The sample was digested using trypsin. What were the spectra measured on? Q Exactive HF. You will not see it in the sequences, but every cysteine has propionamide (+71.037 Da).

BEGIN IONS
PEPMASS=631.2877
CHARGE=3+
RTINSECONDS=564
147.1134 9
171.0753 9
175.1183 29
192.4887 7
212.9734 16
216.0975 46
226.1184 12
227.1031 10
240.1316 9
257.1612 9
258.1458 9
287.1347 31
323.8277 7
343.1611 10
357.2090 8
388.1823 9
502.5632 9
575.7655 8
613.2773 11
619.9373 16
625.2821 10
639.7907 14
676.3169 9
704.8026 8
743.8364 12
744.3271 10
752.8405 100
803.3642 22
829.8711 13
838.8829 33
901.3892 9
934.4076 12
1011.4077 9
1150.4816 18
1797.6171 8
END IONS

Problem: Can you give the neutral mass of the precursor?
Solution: Evaluating 3 × (m/z − 1.00728) gives 1890.841 Da.

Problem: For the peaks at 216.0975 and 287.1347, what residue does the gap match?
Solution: The distance between the peaks is 71.0372, which fits the residue mass of alanine (A), 71.0371.

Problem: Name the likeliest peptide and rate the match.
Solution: TNATPEKTDEEEKEDR (prob. 0.99)

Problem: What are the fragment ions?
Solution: 175.1183 = y1, 934.4076 = y7, 1150.4816 = y9, 639.7907 = y10^2, 752.8405 = y12^2, 803.3642 = y13^2, 838.8829 = y14^2, 216.0975 = b2, 287.1347 = b3, 388.1823 = b4, 743.8364 = y12-H2O^2, 744.3271 = y12-NH3^2, 829.8711 = y14-H2O^2, 625.2821 = precursor-H2O^3, 227.1031 = PE internal, 240.1316 = EK-H2O internal, 258.1458 = EK internal